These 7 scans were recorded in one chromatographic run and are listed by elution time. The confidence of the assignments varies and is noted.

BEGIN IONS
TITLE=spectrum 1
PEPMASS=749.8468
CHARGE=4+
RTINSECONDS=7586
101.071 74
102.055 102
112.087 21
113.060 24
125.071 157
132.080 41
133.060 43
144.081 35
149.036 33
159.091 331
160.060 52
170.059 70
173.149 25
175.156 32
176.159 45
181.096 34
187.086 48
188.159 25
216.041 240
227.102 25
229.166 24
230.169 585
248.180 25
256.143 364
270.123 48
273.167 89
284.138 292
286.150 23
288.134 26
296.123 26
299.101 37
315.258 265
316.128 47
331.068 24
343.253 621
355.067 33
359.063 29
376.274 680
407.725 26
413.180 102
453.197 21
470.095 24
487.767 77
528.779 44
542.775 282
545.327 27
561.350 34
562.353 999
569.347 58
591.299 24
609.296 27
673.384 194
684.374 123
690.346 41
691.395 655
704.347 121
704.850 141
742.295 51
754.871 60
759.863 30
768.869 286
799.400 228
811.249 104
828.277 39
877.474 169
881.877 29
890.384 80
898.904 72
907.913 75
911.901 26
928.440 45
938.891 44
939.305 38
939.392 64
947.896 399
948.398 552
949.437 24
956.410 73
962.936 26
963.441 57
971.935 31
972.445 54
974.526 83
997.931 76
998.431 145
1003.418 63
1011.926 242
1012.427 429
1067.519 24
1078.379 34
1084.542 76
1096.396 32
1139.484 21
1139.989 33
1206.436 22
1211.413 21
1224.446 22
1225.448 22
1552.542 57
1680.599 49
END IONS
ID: (tmt)-LPEDDERPPEEY(ph)DQPWEWK(tmt)
Posterior probability: 99%
Could also be: n/a
Matched intensity: 82%
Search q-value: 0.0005
Marked peaks:
101.071,immonium Q
102.055,immonium E
112.087,immonium R-NH3
159.091,immonium W
216.041,immonium Y(ph)
227.102,int(PE)
230.169,whole tag
256.143,int(PW-CO)
273.167,y2-NH3^2
284.138,int(PW)
286.150,int(ER)
288.134,int(WE-CO)
315.258,a1
316.128,int(WE)
331.068,int(Y(ph)D-CO)
343.253,b1
359.063,int(Y(ph)D)
376.274,y1
413.180,int(PWE)
453.197,int(PPEE)
487.767,y5^2
542.775,b7^2
545.327,y2-NH3
562.353,y2
569.347,b3
591.299,b8^2
673.384,y3-H2O
684.374,b4
691.395,y3
704.347,b10^2
704.850,b10^2+i
742.295,int(PEDDER)
759.863,b11-H2O^2
768.869,b11^2
799.400,b5
811.249,int(PPEEY(ph)D)
877.474,y4
881.877,b12-NH3^2
890.384,b12^2
928.440,b6
938.891,b13-H2O^2
939.392,b13-NH3^2
947.896,b13^2
948.398,y12-NH3^2
974.526,y5
1003.418,b14-NH3^2
1011.926,b14^2
1012.427,b14^2+i
1067.519,b7-NH3
1084.542,b7

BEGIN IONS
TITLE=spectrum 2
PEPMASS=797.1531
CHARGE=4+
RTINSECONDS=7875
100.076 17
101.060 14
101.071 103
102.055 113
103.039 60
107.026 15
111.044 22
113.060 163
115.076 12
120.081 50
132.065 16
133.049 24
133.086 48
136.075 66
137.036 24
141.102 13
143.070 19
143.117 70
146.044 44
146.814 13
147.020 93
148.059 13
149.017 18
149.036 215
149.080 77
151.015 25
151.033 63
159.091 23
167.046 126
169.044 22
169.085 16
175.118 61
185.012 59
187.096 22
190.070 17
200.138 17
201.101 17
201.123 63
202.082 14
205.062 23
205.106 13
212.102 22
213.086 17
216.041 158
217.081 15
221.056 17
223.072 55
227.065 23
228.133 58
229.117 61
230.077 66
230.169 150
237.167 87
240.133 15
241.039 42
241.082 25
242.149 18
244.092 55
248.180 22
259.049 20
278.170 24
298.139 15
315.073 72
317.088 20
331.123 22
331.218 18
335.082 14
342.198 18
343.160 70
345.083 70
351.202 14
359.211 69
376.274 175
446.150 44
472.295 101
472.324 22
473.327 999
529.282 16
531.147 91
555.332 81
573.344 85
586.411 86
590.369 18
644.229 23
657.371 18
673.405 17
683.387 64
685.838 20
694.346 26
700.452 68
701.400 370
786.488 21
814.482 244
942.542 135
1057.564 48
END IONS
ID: (tmt)-EITQIQDTNDINDITY(ph)ADLNLPK(tmt)
Posterior probability: 90%
Could also be: (tmt)-EITQIQDTNDINDIT(ph)YADLNLPK(tmt) (10%)
Matched intensity: 67%
Marked peaks for the first candidate:
101.071,immonium Q
102.055,immonium E
136.075,immonium Y
200.138,int(IN-CO)
201.123,int(DI-CO)
202.082,int(ND-CO)
216.041,immonium Y(ph)
217.081,int(DT)
228.133,int(IN)
229.117,int(DI)
230.077,int(ND)
230.169,whole tag
237.167,y2^2
242.149,int(QI)
244.092,int(QD)
315.073,int(Y(ph)A)
317.088,int(TY(ph)-CO)
331.123,int(DTN)
331.218,a1
343.160,int(NDI)
345.083,int(TY(ph))
359.211,b1
376.274,y1
446.150,int(DTND)
472.295,b2
473.327,y2
531.147,int(TY(ph)AD)
555.332,b3-H2O
573.344,b3
586.411,y3
673.405,a4
683.387,b4-H2O
700.452,y4
701.400,b4
786.488,a5
814.482,b5
942.542,b6
1057.564,b7

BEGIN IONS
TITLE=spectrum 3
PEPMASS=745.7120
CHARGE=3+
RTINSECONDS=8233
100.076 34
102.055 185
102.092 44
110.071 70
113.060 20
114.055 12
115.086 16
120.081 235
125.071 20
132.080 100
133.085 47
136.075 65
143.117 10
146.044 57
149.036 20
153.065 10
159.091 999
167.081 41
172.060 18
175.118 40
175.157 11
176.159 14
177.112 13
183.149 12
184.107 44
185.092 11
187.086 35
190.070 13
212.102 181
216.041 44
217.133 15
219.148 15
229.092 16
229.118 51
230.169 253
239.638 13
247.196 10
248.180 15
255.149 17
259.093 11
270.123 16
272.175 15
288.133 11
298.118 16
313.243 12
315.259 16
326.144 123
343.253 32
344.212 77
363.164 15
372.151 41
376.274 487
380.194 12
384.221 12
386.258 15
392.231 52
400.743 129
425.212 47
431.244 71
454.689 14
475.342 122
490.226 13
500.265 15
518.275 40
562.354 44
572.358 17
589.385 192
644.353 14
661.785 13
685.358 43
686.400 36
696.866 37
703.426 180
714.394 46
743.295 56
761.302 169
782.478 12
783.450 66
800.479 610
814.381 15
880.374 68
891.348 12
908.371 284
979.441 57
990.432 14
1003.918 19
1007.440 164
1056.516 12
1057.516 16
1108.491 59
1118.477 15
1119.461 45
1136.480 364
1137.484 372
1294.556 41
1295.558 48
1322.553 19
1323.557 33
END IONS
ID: (tmt)-NSSY(ph)FVEWIPNNVK(tmt)
Posterior probability: 99%
Could also be: n/a
Matched intensity: 82%
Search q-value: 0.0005
Marked peaks:
102.055,immonium E
120.081,immonium F
136.075,immonium Y
159.091,immonium W
184.107,int(PN-CO)
212.102,int(PN)
216.041,immonium Y(ph)
229.092,int(NN)
229.118,int(VE)
230.169,whole tag
326.144,int(PNN)
344.212,b1
376.274,y1
392.231,y5-NH3^2
400.743,y5^2
425.212,int(PNNV)
431.244,b2
475.342,y2
500.265,b3-H2O
518.275,b3
572.358,y3-NH3
589.385,y3
686.400,y4-NH3
703.426,y4
743.295,b4-H2O
761.302,b4
783.450,y5-NH3
800.479,y5
880.374,a5
891.348,b5-NH3
908.371,b5
979.441,a6
1007.440,b6
1108.491,a7
1118.477,b7-H2O
1119.461,b7-NH3
1136.480,b7
1137.484,b7+i
1294.556,a8
1295.558,a8+i
1322.553,b8

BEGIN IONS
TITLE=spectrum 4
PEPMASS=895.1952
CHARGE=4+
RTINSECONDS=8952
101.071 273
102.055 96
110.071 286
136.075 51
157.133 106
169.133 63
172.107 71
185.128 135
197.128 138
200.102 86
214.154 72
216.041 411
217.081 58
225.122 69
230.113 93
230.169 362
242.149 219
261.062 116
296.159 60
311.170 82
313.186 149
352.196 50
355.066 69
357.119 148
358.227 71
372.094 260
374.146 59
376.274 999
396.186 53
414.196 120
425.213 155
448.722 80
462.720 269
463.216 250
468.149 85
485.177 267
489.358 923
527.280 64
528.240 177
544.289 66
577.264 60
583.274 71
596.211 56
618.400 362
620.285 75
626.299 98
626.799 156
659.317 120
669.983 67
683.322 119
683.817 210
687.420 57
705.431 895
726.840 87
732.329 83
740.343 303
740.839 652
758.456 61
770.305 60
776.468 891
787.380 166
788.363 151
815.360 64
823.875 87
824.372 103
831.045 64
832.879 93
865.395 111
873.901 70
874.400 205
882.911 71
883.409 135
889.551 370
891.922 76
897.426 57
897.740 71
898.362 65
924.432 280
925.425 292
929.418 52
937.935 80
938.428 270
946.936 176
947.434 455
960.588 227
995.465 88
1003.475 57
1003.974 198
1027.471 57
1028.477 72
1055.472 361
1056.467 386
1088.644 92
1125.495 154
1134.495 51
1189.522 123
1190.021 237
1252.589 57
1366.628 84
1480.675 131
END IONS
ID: (tmt)-QGENEHMPVNNPSTQIY(ph)QLQALASELK(tmt)
Posterior probability: 98%
Could also be: n/a
Matched intensity: 71%
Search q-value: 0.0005
Marked peaks:
101.071,immonium Q
102.055,immonium E
110.071,immonium H
136.075,immonium Y
157.133,int(AL-CO)
169.133,int(PV-CO)
172.107,int(QA-CO)
185.128,int(AL)
197.128,int(PV)
200.102,int(QA)
214.154,int(QI-CO)
216.041,immonium Y(ph)
217.081,int(SE)
230.113,int(TQ)
230.169,whole tag
242.149,int(QI)
311.170,int(PVN)
313.186,int(LQA)
357.119,int(IY(ph))
358.227,b1
372.094,int(Y(ph)Q)
376.274,y1
414.196,int(PSTQ)
425.213,int(PVNN)
462.720,b6^2
485.177,int(QIY(ph))
489.358,y2
527.280,int(PSTQI)
528.240,b7^2
544.289,b3
618.400,y3
626.299,b9^2
683.322,b10^2
687.420,y4-H2O
705.431,y4
740.343,b11^2
758.456,y5-H2O
770.305,int(PSTQIY(ph))
776.468,y5
787.380,b5
823.875,b13-NH3^2
824.372,b13-NH3^2+i
873.901,b14-H2O^2
874.400,b14-NH3^2
882.911,b14^2
883.409,b14^2+i
889.551,y6
924.432,b6
937.935,b15-H2O^2
938.428,b15-NH3^2
946.936,b15^2
960.588,y7
1003.475,b16^2
1027.471,a7
1028.477,a7+i
1055.472,b7
1056.467,b7+i
1088.644,y8
1480.675,b24^2

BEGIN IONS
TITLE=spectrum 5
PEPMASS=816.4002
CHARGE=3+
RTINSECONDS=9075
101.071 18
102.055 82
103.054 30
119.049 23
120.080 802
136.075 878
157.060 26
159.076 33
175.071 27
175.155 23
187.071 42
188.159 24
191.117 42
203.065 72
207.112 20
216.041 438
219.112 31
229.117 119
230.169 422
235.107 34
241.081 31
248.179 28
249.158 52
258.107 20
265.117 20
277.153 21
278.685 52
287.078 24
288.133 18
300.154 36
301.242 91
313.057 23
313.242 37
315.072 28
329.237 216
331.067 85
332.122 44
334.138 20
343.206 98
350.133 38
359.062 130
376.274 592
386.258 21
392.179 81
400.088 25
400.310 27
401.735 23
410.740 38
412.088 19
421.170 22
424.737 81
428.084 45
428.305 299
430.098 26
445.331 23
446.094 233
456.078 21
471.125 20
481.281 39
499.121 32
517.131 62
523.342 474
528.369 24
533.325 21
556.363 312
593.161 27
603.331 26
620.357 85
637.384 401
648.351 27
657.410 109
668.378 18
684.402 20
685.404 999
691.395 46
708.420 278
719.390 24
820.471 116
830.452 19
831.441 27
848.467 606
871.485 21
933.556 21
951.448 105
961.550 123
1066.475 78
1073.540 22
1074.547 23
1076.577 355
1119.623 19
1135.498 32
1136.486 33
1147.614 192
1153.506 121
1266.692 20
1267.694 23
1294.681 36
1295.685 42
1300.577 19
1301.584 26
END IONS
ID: (tmt)-VVQEYIDAFSDY(ph)ANFK(tmt)
Posterior probability: 99%
Could also be: n/a
Matched intensity: 91%
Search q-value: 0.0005
Marked peaks:
101.071,immonium Q
102.055,immonium E
120.080,immonium F
136.075,immonium Y
159.076,int(DA-CO)
175.071,int(SD-CO)
187.071,int(DA)
191.117,int(AF-CO)
203.065,int(SD)
207.112,int(FS-CO)
216.041,immonium Y(ph)
219.112,int(AF)
229.117,int(ID)
230.169,whole tag
235.107,int(FS)
249.158,int(YI-CO)
258.107,int(QE)
277.153,int(YI)
287.078,int(Y(ph)A-CO)
300.154,int(IDA)
301.242,a1
315.072,int(Y(ph)A)
329.237,b1
331.067,int(DY(ph)-CO)
332.122,int(FSD-H2O)
334.138,int(DAF)
350.133,int(FSD)
359.062,int(DY(ph))
376.274,y1
392.179,int(YID)
400.310,a2
421.170,int(QEY)
428.084,int(SDY(ph)-H2O)
428.305,b2
430.098,int(DY(ph)A)
446.094,int(SDY(ph))
517.131,int(SDY(ph)A)
523.342,y2
528.369,a3
556.363,b3
593.161,int(FSDY(ph))
620.357,y3-NH3
637.384,y3
657.410,a4
668.378,b4-NH3
685.404,b4
691.395,y4-NH3
708.420,y4
820.471,a5
830.452,b5-H2O
831.441,b5-NH3
848.467,b5
933.556,a6
951.448,y5
961.550,b6
1066.475,y6
1076.577,b7
1119.623,a8
1135.498,y7-H2O
1136.486,y7-NH3
1147.614,b8
1153.506,y7
1266.692,a9
1267.694,a9+i
1294.681,b9
1295.685,b9+i
1300.577,y8
1301.584,y8+i

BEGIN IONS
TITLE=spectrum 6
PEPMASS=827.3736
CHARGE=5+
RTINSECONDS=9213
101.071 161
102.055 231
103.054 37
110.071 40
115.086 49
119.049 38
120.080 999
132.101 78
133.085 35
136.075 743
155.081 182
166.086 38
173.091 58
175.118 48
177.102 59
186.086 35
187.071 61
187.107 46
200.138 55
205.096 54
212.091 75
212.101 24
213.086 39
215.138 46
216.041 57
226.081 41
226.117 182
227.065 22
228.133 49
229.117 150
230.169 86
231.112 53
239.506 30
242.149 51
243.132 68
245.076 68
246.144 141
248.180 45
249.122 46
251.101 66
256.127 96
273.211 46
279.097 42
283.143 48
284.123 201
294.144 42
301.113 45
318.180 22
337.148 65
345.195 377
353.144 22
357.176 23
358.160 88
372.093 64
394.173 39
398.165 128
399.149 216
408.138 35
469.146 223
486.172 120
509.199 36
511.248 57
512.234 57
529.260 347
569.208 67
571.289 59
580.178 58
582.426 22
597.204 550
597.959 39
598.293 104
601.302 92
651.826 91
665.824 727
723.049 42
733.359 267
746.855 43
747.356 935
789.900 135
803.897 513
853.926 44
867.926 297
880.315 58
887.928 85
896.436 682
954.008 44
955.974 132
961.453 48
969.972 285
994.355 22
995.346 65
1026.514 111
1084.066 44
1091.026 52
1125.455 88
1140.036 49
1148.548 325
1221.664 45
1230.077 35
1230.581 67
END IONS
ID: (tmt)-DPEERPTFEYLQGFLEDYFTATEPQY(ph)QPGENL
Posterior probability: 98%
Could also be: n/a
Matched intensity: 80%
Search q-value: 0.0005
Marked peaks:
101.071,immonium Q
102.055,immonium E
120.080,immonium F
132.101,y1
136.075,immonium Y
155.081,int(PG)
173.091,int(TA)
177.102,int(GF-CO)
186.086,int(QG)
187.071,int(GE)
205.096,int(GF)
215.138,int(LE-CO)
216.041,immonium Y(ph)
226.117,int(PQ)
227.065,int(ED-H2O)
228.133,y2-H2O
229.117,y2-NH3
230.169,whole tag
231.112,int(TF-H2O)
242.149,int(LQ)
243.132,int(LE)
245.076,int(ED)
246.144,y2
249.122,int(TF)
251.101,int(DY-CO)
279.097,int(DY)
284.123,int(PGE)
301.113,int(GEN)
318.180,int(GFL)
345.195,b1
357.176,y3-H2O
358.160,y3-NH3
372.093,int(QY(ph))
398.165,int(PGEN)
408.138,int(EDY)
469.146,int(PQY(ph))
511.248,y5-H2O
512.234,y5-NH3
529.260,y5
571.289,b3
597.204,int(PQY(ph)Q)
601.302,b8^2
665.824,b9^2
747.356,b10^2
803.897,b11^2
867.926,b12^2
887.928,b13-NH3^2
896.436,b13^2
961.453,b14-NH3^2
969.972,b14^2
1026.514,b15^2
1091.026,b16^2
1125.455,y9
1140.036,b17-NH3^2
1148.548,b17^2
1230.077,b18^2
1230.581,b18^2+i

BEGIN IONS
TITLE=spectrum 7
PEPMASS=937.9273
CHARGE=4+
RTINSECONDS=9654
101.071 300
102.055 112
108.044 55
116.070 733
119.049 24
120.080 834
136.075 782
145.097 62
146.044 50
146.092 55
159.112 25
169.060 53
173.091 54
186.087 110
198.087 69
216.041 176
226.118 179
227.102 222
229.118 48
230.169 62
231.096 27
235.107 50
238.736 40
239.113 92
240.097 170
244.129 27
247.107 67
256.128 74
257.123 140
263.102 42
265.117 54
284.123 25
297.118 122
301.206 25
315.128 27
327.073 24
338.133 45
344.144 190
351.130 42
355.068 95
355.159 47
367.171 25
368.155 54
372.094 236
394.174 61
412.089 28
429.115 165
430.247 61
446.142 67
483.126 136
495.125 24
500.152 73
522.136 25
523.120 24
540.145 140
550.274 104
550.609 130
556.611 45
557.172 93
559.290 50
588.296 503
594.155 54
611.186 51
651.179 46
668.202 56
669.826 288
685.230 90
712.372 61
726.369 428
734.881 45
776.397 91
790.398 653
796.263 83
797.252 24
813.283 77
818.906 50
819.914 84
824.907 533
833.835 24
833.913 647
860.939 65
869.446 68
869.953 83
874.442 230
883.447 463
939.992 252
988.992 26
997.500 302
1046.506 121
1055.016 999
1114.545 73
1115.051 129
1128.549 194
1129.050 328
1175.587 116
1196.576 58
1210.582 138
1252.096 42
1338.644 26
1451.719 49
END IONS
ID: (tmt)-AEERPTFDYLQSVLDDFYTATEGQY(ph)QQQP
Posterior probability: 55%
Could also be: (tmt)-AEERPTFDYLQSVLDDFY(ph)TATEGQYQQQP (45%)
Marked peaks for the first candidate:
101.071,immonium Q
102.055,immonium E
116.070,y1
120.080,immonium F
136.075,immonium Y
145.097,int(TA-CO)
173.091,int(TA)
186.087,int(GQ)
216.041,immonium Y(ph)
226.118,y2-H2O
227.102,y2-NH3
229.118,int(LD)
230.169,whole tag
231.096,int(TE)
235.107,int(FD-CO)
244.129,y2
247.107,int(YT-H2O)
257.123,int(QQ)
263.102,int(FD)
265.117,int(YT)
297.118,int(EGQ-H2O)
301.206,b1
315.128,int(EGQ)
344.144,int(LDD)
355.159,y3-NH3
372.094,int(QY(ph))
429.115,int(GQY(ph))
430.247,b2
500.152,int(QY(ph)Q)
557.172,int(GQY(ph)Q)
559.290,b3
588.296,b8^2
669.826,b9^2
726.369,b10^2
790.398,b11^2
824.907,b12-H2O^2
833.913,b12^2
874.442,b13-H2O^2
883.447,b13^2
939.992,b14^2
988.992,b15-NH3^2
997.500,b15^2
1046.506,b16-NH3^2
1055.016,b16^2
1128.549,b17^2
1129.050,b17^2+i
1175.587,b8
1252.096,b19-NH3^2
1338.644,b9
1451.719,b10

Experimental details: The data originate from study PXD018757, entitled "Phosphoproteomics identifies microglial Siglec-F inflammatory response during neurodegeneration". The sample was sourced from Mus musculus. Conditions of this sample: method: TMT labelled, phosphopeptide enrichment, LC-MS/MS; extract: phosphotyrosine enrichment. The protease here was trypsin. The data were collected using HCD fragmentation.